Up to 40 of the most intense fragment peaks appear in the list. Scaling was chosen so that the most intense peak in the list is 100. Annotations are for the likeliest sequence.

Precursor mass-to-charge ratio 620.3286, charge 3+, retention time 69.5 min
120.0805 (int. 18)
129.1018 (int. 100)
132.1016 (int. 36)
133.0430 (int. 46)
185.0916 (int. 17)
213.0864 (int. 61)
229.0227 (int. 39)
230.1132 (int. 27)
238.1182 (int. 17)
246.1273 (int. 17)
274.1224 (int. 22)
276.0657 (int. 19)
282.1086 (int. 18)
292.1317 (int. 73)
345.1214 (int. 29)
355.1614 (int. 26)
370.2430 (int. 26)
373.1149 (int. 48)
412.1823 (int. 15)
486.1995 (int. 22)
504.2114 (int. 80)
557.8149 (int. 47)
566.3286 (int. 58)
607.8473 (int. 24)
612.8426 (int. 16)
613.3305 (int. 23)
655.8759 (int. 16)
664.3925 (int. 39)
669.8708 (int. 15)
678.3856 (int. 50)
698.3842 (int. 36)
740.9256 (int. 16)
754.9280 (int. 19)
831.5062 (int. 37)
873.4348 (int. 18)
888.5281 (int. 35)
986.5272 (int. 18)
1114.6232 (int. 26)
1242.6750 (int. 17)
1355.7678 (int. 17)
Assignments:
132.1016 → y1
292.1317 → y2
504.2114 → y4
370.2430 → b4
831.5062 → b8
888.5281 → b9
1114.6232 → b11
557.8149 → b11++
1242.6750 → b12
1355.7678 → b13
678.3856 → b13++
274.1224 → y2-H2O
486.1995 → y4-H2O
612.8426 → b12-H2O++
613.3305 → b12-NH3++
669.8708 → b13-NH3++
185.0916 → PD-CO internal
213.0864 → PD internal
276.0657 → DC[Carbamidomethyl] internal
355.1614 → PEQ internal
373.1149 → PDC[Carbamidomethyl] internal
412.1823 → GPEQ internal
133.0430 → C(cam) immonium
Rank 1: KAAVKGYLGPEQLPDC[Carbamidomethyl]L
Estimated confidence: 99%
Precursor mass error: -1.0 ppm
Matched intensity: 60%
Cleavages seen: 8 of 16
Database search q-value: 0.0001
Source protein: Malate dehydrogenase, mitochondrial (MDH2, P40926)
Taxon: Homo sapiens
Neutral mass: 1857.964 Da

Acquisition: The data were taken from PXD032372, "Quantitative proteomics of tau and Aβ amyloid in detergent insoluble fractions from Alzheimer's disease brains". Sample source (organism): Homo sapiens. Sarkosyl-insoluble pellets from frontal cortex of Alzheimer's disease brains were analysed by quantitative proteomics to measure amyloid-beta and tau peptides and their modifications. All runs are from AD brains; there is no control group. Proteins were proteolysed with Lys-N. Acquisition: HCD on Orbitrap Eclipse.